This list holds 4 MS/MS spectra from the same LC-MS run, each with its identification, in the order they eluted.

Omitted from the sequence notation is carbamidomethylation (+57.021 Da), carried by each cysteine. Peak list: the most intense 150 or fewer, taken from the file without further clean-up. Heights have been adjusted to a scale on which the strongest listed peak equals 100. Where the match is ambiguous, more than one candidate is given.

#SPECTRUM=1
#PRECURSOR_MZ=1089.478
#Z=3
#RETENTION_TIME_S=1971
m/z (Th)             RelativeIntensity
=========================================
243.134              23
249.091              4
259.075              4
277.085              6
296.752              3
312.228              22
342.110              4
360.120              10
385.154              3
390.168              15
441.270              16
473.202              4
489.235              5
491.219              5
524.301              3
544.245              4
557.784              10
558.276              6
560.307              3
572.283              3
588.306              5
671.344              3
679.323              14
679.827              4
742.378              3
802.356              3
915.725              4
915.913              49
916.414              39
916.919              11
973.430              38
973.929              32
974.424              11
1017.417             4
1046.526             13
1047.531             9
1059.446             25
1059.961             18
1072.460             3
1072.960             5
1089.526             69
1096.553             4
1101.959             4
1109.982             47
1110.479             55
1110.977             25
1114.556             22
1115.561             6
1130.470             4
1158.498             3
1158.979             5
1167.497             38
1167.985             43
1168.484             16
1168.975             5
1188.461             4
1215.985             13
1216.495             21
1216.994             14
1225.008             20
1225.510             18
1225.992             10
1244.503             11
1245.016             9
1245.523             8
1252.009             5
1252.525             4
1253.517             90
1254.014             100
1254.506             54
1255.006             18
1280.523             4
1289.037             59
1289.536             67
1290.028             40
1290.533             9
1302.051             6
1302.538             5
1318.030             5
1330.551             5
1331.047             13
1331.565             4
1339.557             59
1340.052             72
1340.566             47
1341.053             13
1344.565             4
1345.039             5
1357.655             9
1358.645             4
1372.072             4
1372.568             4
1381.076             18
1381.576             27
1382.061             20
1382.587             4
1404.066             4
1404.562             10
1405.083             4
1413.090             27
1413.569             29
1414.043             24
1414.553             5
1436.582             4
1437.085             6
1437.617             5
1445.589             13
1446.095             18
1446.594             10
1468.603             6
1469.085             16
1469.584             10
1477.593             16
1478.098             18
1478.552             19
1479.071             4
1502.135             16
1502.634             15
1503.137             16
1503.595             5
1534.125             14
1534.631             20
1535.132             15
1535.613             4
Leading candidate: VVLEM(ox)TAGDDTGDDTAGEDQDRRPGSAGEIDG as its M+1 isotope (90%)
Annotation: {"802.356": "y9", "1114.556": "y11", "557.784": "y11^2+", "1357.655": "y13", "679.323": "y13^2+", "915.913": "y18^2+", "973.430": "y19^2+", "1059.446": "y21^2+", "1109.982": "y22^2+", "1167.497": "y23^2+", "1225.008": "y24^2+", "1253.517": "y25^2+", "1289.037": "y26^2+", "1339.557": "y27^2+", "1413.090": "y28^2+", "1477.593": "y29^2+", "1534.125": "y30^2+", "312.228": "b3", "441.270": "b4", "588.306": "b5", "1096.553": "y11-H2O", "1158.498": "y23-H2O^2+", "1158.979": "y23-NH3^2+", "1215.985": "y24-H2O^2+", "1244.503": "y25-H2O^2+", "1280.523": "y26-NH3^2+", "1330.551": "y27-H2O^2+", "1331.047": "y27-NH3^2+", "1381.076": "y28-CH4SO^2+", "1404.066": "y28-H2O^2+", "1404.562": "y28-NH3^2+", "1445.589": "y29-CH4SO^2+", "1468.603": "y29-H2O^2+", "1469.085": "y29-NH3^2+", "1502.135": "y30-CH4SO^2+", "671.344": "b6-H2O", "742.378": "b7-H2O", "1344.565": "b26-NH3^2+", "243.134": "int(LE)", "249.091": "int(M(ox)T)", "259.075": "int(EM(ox)-H2O)", "277.085": "int(EM(ox))", "390.168": "int(LEM(ox))", "489.235": "int(VLEM(ox))", "491.219": "int(LEM(ox)T)", "679.827": "y13^2+ isotope", "916.414": "y18^2+ isotope", "916.919": "y18^2+ 2nd isotope", "973.929": "y19^2+ isotope", "974.424": "y19^2+ 2nd isotope", "1110.479": "y22^2+ isotope", "1110.977": "y22^2+ 2nd isotope", "1115.561": "y11 isotope", "1216.495": "y24-H2O^2+ isotope", "1216.994": "y24-H2O^2+ 2nd isotope", "1225.510": "y24^2+ isotope", "1254.014": "y25^2+ isotope", "1254.506": "y25^2+ 2nd isotope", "1255.006": "y25^2+ 3rd isotope", "1289.536": "y26^2+ isotope", "1290.028": "y26^2+ 2nd isotope", "1290.533": "y26^2+ 3rd isotope", "1340.052": "y27^2+ isotope", "1381.576": "y28-CH4SO^2+ isotope", "1446.095": "y29-CH4SO^2+ isotope", "1446.594": "y29-CH4SO^2+ 2nd isotope", "1469.584": "y29-NH3^2+ isotope", "1478.098": "y29^2+ isotope", "1502.634": "y30-CH4SO^2+ isotope", "1503.137": "y30-CH4SO^2+ 2nd isotope", "1534.631": "y30^2+ isotope", "1535.132": "y30^2+ 2nd isotope"}

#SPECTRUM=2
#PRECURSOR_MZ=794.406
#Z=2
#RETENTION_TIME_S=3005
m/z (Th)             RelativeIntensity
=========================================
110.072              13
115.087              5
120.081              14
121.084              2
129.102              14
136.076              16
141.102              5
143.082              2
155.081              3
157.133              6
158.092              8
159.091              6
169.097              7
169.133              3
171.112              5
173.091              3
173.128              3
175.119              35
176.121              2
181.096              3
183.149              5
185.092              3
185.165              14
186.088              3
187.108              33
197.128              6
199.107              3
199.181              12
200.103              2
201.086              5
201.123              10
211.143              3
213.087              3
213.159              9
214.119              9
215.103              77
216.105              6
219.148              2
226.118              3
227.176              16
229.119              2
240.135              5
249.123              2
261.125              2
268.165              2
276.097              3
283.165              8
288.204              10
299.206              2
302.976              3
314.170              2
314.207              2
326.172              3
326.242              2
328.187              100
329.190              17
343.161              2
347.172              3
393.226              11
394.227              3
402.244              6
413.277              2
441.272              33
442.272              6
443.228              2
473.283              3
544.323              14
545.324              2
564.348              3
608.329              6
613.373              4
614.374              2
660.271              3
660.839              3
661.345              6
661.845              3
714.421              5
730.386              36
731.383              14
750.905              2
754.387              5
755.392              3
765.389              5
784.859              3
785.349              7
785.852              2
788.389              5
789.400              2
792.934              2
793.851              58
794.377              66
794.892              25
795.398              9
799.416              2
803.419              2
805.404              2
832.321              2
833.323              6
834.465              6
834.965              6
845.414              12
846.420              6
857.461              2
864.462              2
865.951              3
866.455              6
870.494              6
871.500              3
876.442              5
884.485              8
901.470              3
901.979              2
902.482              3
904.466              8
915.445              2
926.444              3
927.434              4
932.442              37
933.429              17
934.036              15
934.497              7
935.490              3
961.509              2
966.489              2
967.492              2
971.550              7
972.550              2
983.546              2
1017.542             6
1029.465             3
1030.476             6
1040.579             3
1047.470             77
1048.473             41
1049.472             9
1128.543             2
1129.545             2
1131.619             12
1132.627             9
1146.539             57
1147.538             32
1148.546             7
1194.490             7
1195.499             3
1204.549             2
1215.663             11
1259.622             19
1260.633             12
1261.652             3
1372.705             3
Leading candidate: DVLLVDSDGEAANLR as its M+1 isotope (99%)
Annotation: {"175.119": "y1", "288.204": "y2", "402.244": "y3", "473.283": "y4", "544.323": "y5", "730.386": "y7", "845.414": "y8", "932.442": "y9", "1047.470": "y10", "1146.539": "y11", "1259.622": "y12", "1372.705": "y13", "215.103": "b2", "328.187": "b3", "441.272": "b4", "158.092": "y1-NH3", "1029.465": "y10-H2O", "187.108": "a2", "413.277": "a4", "115.087": "int(AA-CO)", "143.082": "int(AA)", "173.091": "int(EA-CO)", "185.165": "int(VL-CO)", "186.088": "int(AN)", "199.181": "int(LL-CO)", "201.086": "int(EA)", "213.159": "int(VL)", "227.176": "int(LL)", "326.242": "int(VLL)", "176.121": "y1 isotope", "216.105": "b2 isotope", "329.190": "b3 isotope", "442.272": "b4 isotope", "545.324": "y5 isotope", "731.383": "y7 isotope", "846.420": "y8 isotope", "1030.476": "y10-H2O isotope", "1048.473": "y10 isotope", "1049.472": "y10 2nd isotope", "1147.538": "y11 isotope", "1148.546": "y11 2nd isotope", "1260.633": "y12 isotope"}

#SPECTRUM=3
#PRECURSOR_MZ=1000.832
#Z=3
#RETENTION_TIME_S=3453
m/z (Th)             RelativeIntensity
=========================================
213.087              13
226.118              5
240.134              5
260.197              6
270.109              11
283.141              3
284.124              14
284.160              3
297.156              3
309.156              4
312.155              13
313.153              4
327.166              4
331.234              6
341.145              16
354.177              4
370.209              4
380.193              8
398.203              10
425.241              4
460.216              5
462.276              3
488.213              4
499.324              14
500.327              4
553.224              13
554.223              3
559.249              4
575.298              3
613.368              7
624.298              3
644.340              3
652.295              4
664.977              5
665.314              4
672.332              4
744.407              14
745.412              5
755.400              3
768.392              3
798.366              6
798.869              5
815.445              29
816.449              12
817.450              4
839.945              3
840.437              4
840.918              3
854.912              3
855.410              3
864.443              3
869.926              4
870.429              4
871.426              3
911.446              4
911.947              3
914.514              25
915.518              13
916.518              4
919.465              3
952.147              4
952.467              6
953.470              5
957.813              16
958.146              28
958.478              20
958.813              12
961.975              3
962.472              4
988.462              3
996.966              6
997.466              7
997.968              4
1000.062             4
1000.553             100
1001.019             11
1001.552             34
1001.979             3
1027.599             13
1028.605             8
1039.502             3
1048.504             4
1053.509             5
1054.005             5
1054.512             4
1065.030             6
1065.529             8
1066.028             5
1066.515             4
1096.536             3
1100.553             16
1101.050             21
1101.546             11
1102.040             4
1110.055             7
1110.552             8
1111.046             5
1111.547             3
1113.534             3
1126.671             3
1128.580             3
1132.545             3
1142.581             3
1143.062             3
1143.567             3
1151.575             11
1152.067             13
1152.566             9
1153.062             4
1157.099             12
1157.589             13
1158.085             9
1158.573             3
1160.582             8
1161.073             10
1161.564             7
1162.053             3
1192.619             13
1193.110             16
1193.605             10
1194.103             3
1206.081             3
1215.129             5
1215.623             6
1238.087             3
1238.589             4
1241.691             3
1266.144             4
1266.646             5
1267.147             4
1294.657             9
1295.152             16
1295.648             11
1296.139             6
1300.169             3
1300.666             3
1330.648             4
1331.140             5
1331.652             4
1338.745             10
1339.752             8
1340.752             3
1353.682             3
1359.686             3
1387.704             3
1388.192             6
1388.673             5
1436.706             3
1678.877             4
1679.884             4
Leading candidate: GAPGEGFALAQYVNDRPYAASSMLAMALK as its M+1 isotope (99%)
Annotation: {"260.197": "y2", "331.234": "y3", "462.276": "y4", "1353.682": "y13", "755.400": "y14^2+", "869.926": "y16^2+", "919.465": "y17^2+", "1065.030": "y19^2+", "1100.553": "y20^2+", "1157.099": "y21^2+", "1192.619": "y22^2+", "1266.144": "y23^2+", "1294.657": "y24^2+", "1387.704": "y26^2+", "957.813": "y27^3+", "226.118": "b3", "283.141": "b4", "870.429": "y16^2+ isotope", "958.146": "y27^3+ isotope", "958.478": "y27^3+ 2nd isotope", "958.813": "y27^3+ 3rd isotope", "1065.529": "y19^2+ isotope", "1066.028": "y19^2+ 2nd isotope", "1101.050": "y20^2+ isotope", "1101.546": "y20^2+ 2nd isotope", "1102.040": "y20^2+ 3rd isotope", "1266.646": "y23^2+ isotope", "1267.147": "y23^2+ 2nd isotope", "1295.152": "y24^2+ isotope", "1295.648": "y24^2+ 2nd isotope", "1296.139": "y24^2+ 3rd isotope"}

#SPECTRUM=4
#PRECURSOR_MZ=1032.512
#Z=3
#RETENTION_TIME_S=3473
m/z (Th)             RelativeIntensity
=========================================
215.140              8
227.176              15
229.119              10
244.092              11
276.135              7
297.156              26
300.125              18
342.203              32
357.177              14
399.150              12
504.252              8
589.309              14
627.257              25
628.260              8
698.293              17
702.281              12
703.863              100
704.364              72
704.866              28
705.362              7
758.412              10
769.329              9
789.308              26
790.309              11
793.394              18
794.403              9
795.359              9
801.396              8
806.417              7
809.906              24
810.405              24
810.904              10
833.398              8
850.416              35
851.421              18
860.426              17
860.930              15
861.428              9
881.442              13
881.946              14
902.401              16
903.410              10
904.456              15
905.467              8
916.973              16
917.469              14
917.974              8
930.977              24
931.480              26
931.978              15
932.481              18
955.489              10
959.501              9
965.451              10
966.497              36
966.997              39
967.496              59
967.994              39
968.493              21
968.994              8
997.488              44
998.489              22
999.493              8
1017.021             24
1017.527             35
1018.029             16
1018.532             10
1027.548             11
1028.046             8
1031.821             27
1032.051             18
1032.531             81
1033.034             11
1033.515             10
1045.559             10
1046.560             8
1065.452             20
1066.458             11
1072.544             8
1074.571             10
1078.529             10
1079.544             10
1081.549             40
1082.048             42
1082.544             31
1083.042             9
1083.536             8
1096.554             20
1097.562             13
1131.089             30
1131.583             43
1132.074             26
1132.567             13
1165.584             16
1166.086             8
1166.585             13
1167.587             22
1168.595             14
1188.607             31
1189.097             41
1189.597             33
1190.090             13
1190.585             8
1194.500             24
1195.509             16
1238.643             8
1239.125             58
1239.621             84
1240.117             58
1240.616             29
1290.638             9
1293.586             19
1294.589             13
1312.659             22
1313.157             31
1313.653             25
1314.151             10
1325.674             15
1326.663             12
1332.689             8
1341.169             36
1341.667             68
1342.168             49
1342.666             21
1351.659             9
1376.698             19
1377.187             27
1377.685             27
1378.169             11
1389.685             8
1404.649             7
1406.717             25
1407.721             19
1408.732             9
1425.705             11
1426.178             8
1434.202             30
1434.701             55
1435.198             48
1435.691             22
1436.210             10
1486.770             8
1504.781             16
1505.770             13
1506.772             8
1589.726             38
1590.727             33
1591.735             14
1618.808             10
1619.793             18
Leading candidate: MKIETMGIGIDTLTPAQVEYLSSWEHGS as its M+2 isotope (90%)
Annotation: {"300.125": "y3", "702.281": "y6", "789.308": "y7", "902.401": "y8", "1065.452": "y9", "1194.500": "y10", "1293.586": "y11", "1589.726": "y14", "795.359": "y14^2+", "904.456": "b8", "1074.571": "b10", "1290.638": "b12", "1504.781": "b14", "1096.554": "b20^2+", "1486.770": "b14-H2O", "790.309": "y7 isotope", "903.410": "y8 isotope", "905.467": "b8 isotope", "1066.458": "y9 isotope", "1195.509": "y10 isotope", "1294.589": "y11 isotope", "1590.727": "y14 isotope", "1591.735": "y14 2nd isotope"}

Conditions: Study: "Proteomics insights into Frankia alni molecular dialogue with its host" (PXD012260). The biological material was derived from Frankia alni ACN14a. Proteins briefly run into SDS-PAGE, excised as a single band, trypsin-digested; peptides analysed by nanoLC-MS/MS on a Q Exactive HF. Recorded for this sample: strain: ACN14a. The proteins underwent trypsin digestion.